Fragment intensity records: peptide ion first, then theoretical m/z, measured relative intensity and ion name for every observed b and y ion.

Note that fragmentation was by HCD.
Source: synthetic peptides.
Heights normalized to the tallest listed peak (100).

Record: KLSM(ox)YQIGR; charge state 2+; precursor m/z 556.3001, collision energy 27
175.119;8 y1
232.140;16 y2
242.186;32 b2
329.218;7 b3
345.224;12 y3
392.195;1 y6(2+)
435.711;5 y7(2+)
473.283;12 y4
476.254;3 b4
492.253;8 y8(2+)
636.346;25 y5
639.317;3 b5
767.376;4 b6
783.382;11 y6
870.414;100 y7
880.460;7 b7
937.481;3 b8
983.498;49 y8

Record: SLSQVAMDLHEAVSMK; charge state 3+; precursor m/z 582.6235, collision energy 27
147.113;3 y1
201.123;23 b2
278.153;1 y2
288.155;5 b3
365.185;4 y3
401.200;3 y7(2+)
416.214;2 b4
457.742;8 y8(2+)
464.254;2 y4
515.255;5 y9(2+)
535.291;1 y5
580.776;10 y10(2+)
616.294;45 y11(2+)
664.333;4 y6
665.828;47 y12(2+)
717.360;1 b7
729.858;9 y13(2+)
773.374;100 y14(2+)
801.392;5 y7
914.476;3 y8
1029.503;5 y9
1160.544;6 y10
1231.581;7 y11
1330.649;4 y12

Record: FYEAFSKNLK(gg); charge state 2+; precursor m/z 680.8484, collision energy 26
261.156;51 y1
311.139;78 b2
374.240;13 y2
425.743;3 y6(2+)
440.182;49 b3
488.283;12 y3
511.219;29 b4
525.783;17 y8(2+)
607.314;14 y9(2+)
616.378;15 y4
658.287;8 b5
703.410;69 y5
745.319;3 b6
850.478;83 y6
873.414;4 b7
921.515;75 y7
987.457;9 b8
1050.558;100 y8
1100.541;35 b9
1213.621;4 y9

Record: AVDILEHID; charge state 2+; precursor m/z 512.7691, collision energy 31
134.045;2 y1
171.113;67 b2
247.129;4 y2
286.140;63 b3
370.203;2 y6(2+)
384.188;58 y3
399.224;8 b4
513.230;28 y4
626.314;48 y5
739.398;23 y6
778.409;3 b7
854.425;100 y7
953.494;3 y8

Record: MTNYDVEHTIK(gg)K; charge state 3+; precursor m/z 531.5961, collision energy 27
147.113;7 y1
233.095;16 b2
347.138;2 b3
370.724;4 y5(2+)
389.251;8 y2
435.246;2 y6(2+)
484.780;7 y7(2+)
502.335;4 y3
542.293;16 y8(2+)
603.382;8 y4
623.825;31 y9(2+)
680.846;93 y10(2+)
731.370;100 y11(2+)
740.441;10 y5
869.484;9 y6
968.552;5 y7
1083.579;8 y8
1246.643;3 y9

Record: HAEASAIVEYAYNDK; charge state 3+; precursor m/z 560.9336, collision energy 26
147.113;3 y1
209.103;3 b2
262.140;5 y2
305.645;1 y5(2+)
338.146;1 b3
340.672;16 b7(2+)
376.183;12 y3
387.177;6 y6(2+)
390.206;18 b8(2+)
409.183;2 b4
454.727;8 b9(2+)
496.215;5 b5
501.232;6 y8(2+)
536.259;3 b10(2+)
539.246;34 y4
567.252;66 b6
610.283;40 y5
680.336;100 b7
773.346;65 y6
779.405;22 b8
902.389;57 y7
908.447;24 b9
1001.457;24 y8
1114.542;1 y9

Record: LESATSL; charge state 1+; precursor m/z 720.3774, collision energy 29
243.134;97 b2
320.182;80 y3
330.166;91 b3
401.203;71 b4
478.251;92 y5
502.251;100 b5
589.283;74 b6

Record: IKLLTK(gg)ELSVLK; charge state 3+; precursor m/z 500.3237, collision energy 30
147.113;58 y1
242.186;49 b2
260.197;56 y2
355.270;20 b3
359.265;14 y3
446.297;62 y4
465.785;20 y7(2+)
516.308;49 y8(2+)
559.381;62 y5
572.850;30 y9(2+)
620.387;24 b10(2+)
629.392;35 y10(2+)
688.424;70 y6
693.440;100 y11(2+)
930.562;18 y7
940.583;14 b7
1031.609;21 y8

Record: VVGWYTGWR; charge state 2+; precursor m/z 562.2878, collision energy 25
199.144;27 b2
256.166;6 b3
418.220;3 y3
434.709;2 y6(2+)
442.245;4 b4
463.219;2 y7(2+)
512.754;6 y8(2+)
519.267;10 y4
682.331;32 y5
868.410;8 y6
925.432;100 y7
1024.500;8 y8

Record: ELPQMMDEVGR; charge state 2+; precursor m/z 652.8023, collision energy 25
232.140;2 y2
243.134;3 b2
460.251;2 y4
531.739;100 y9(2+)
575.278;4 y5
706.319;6 y6
837.359;8 y7
965.418;2 y8
1062.471;11 y9

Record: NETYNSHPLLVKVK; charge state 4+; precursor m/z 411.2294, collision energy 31
147.113;47 y1
237.176;3 y4(2+)
244.093;18 b2
246.181;45 y2
266.193;4 y7(3+)
293.718;4 y5(2+)
340.890;6 y9(3+)
374.276;50 y3
378.905;15 y10(3+)
398.786;71 y7(2+)
433.259;9 y11(3+)
467.316;28 y8(2+)
473.345;48 y4
510.832;23 y9(2+)
567.853;99 y10(2+)
586.429;44 y5
649.385;41 y11(2+)
699.513;21 y6
796.565;100 y7

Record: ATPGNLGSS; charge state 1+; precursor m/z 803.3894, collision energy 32
327.166;1 b4
363.187;2 y4
441.209;2 b5
477.230;2 y5
534.252;2 y6
554.293;5 b6
631.305;100 y7
732.352;2 y8

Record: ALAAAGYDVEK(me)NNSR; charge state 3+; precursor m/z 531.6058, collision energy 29
185.128;17 b2
256.166;8 b3
327.203;2 b4
430.733;3 y7(2+)
488.246;3 y8(2+)
490.237;1 y4
569.778;3 y9(2+)
598.289;24 y10(2+)
632.347;2 y5
633.807;36 y11(2+)
669.326;42 y12(2+)
704.844;100 y13(2+)
761.390;4 y6
860.458;3 y7
975.485;2 y8
1195.570;1 y10

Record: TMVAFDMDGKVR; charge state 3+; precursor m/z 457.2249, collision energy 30
175.119;19 y1
230.156;7 y4(2+)
233.095;67 b2
274.187;11 y2
287.669;1 y5(2+)
332.164;9 b3
353.189;21 y6(2+)
402.282;7 y3
410.703;31 y7(2+)
459.304;53 y4
484.237;91 y8(2+)
519.755;100 y9(2+)
569.290;49 y10(2+)
574.331;49 y5
634.810;4 y11(2+)
705.371;57 y6
820.398;89 y7
967.467;52 y8
1038.504;21 y9